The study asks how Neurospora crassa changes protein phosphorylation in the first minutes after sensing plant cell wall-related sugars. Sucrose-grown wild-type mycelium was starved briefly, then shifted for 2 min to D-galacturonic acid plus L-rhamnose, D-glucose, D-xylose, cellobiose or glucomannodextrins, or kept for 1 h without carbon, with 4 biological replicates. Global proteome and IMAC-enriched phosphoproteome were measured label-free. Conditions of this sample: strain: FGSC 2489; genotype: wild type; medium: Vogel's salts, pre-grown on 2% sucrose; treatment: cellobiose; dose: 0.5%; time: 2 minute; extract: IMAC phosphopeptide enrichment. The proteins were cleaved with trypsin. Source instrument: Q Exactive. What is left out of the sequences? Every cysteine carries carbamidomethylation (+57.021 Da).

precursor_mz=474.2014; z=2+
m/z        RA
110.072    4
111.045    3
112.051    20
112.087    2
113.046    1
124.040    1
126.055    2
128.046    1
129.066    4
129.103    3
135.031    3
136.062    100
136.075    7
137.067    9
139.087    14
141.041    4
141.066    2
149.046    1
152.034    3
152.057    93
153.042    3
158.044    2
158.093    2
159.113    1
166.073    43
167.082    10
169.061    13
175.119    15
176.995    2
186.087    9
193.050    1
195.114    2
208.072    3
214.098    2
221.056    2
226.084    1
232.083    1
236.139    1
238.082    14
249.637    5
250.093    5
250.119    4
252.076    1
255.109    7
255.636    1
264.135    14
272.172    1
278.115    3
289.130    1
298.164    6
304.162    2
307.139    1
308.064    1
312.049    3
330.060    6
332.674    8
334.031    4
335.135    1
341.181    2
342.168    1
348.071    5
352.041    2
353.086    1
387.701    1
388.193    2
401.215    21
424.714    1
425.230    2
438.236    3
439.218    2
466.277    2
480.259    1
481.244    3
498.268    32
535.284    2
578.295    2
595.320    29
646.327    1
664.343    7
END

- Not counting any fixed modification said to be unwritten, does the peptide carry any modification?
  Yes. To be listed: phosphorylation on S3.

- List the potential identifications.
  GQS(+79.97)PPPER
Confidence: 0.99

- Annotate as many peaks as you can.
  - 112.087: immonium R-NH3
- 158.093: a2
- 169.061: b2-NH3
- 175.119: y1
- 186.087: b2
- 249.637: y4^2
- 255.109: b3-H3PO4
- 298.164: y5^2
- 304.162: y2
- 332.674: y6-H3PO4^2
- 353.086: b3
- 401.215: y3
- 480.259: y4-H2O
- 481.244: y4-NH3
- 498.268: y4
- 578.295: y5-NH3
- 595.320: y5
- 664.343: y6-H3PO4

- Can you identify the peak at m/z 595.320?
  You are looking at y5 at m/z 595.320, which corresponds to the last 5 residues (PPPER), charge 1+.